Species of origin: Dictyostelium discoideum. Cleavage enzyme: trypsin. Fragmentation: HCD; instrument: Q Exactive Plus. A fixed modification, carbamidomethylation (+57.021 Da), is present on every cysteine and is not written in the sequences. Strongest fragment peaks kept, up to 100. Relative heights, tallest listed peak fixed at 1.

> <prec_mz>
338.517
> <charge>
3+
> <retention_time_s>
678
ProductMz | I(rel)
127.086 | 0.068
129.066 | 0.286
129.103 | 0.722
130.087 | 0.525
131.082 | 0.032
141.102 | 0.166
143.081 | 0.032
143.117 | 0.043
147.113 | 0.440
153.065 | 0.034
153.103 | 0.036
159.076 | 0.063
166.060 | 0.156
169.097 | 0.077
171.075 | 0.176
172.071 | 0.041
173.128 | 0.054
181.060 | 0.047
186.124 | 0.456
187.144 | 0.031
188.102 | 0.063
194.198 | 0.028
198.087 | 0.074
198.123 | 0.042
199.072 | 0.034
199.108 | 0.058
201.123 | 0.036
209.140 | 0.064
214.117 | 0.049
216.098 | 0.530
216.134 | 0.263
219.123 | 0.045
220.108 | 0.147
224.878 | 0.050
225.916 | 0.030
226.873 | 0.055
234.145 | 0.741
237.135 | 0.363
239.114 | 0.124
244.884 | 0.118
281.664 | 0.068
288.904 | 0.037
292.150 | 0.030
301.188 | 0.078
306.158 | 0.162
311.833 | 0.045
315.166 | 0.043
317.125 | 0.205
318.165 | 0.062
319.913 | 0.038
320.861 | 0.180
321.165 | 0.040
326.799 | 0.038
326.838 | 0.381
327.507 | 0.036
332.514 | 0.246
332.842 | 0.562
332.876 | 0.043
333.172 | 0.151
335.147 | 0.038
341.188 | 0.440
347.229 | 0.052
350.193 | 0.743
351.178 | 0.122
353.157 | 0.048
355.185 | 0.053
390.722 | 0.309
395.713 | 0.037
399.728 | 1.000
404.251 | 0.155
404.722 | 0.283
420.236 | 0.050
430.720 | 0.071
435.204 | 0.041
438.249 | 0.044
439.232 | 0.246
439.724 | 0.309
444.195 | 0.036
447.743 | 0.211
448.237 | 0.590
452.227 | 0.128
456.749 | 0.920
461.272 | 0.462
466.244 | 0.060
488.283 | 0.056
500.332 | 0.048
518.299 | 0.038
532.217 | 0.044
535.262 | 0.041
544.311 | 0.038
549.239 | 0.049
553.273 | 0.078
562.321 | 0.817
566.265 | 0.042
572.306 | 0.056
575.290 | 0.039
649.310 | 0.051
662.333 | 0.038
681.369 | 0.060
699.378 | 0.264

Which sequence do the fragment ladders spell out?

Precursor m/z 338.517, charge 3+, neutral mass 1012.529 Da.

The y-ion series, read from the C-terminus, with a start of 19.018 (water plus a proton):
y1 147.113: +128.095 = K
y2 234.145: +87.032 = S
y3 347.229: +113.084 = L/I
y4 404.251: +57.022 = G
y5 461.272: +57.021 = G
y6 562.321: +101.049 = T
y7 699.378: +137.057 = H
Whole peptide (MH+) minus the last y ion: 314.16 = perhaps K + W (order unknown)

Reading the b ions from the N-terminus, with a proton (1.007) as the start:
b2 216.098: +215.091 = perhaps N + T, or Q + S (order unknown)
b3 315.166: +99.068 = V
b4 452.227: +137.061 = H
b5 553.273: +101.046 = T

Together the steps give [gap 215.091]VHTGGLSK, with each open stretch written as its mass. Leu and Ile weigh the same, so both are written L.

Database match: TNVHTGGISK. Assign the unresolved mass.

TN weighs 215.091, for the gap of 215.091.
The whole peptide comes to 1012.530 Da, against 1012.529 measured.

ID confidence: 99%
Matched peaks: 399.728 is y8^2; 456.749 is y9^2; 562.321 is y6; 350.193 is y7^2; 234.145 is y2; 129.103 is y1-H2O; 448.237 is y9-NH3^2; 332.842 is prec-NH3^3; 216.098 is b2; 130.087 is y1-NH3; 461.272 is y5; 186.124 is int(NV-CO); 147.113 is y1; 341.188 is y7-H2O^2; 237.135 is int(VH); 390.722 is y8-H2O^2; 699.378 is y7; 216.134 is y2-H2O; 332.514 is prec-H2O^3; 447.743 is y9-H2O^2; 404.251 is y4; 452.227 is b4; 239.114 is int(HT); 351.178 is int(NVH); 553.273 is b5; 198.087 is b2-H2O; 281.664 is y6^2; 209.140 is int(VH-CO); 159.076 is int(TG); 188.102 is a2; 681.369 is y7-H2O; 173.128 is int(IS-CO); 347.229 is y3; 649.310 is b7-H2O; 214.117 is int(NV); 353.157 is int(HTGG); 315.166 is b3; 535.262 is b5-H2O; 544.311 is y6-H2O; 201.123 is int(IS); 199.072 is b2-NH3; 131.082 is int(TG-CO)